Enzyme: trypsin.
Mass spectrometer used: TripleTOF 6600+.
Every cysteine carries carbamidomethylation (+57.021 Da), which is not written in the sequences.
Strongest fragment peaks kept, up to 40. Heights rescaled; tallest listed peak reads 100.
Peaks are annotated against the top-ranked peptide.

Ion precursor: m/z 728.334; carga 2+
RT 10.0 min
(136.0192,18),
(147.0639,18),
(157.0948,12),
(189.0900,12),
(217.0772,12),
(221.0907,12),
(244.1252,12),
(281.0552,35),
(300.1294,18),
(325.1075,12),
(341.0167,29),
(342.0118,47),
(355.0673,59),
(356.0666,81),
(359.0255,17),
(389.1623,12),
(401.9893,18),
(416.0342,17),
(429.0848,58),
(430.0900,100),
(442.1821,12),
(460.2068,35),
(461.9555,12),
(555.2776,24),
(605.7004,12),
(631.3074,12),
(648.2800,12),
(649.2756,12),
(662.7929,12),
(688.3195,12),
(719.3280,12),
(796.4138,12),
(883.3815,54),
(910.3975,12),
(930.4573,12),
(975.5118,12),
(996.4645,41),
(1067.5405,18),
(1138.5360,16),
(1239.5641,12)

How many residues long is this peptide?
Residue count: 13.

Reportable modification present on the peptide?
No modifications to list.

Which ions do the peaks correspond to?
883.3815  y7
996.4645  y8
460.2068  b5
555.2776  b6-H2O
1138.5360  y10
1239.5641  y11
189.0900  a2
389.1623  b4
688.3195  b7
719.3280  prec-H2O^2+

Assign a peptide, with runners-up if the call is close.
- SETAAIDSNYEQK: 99%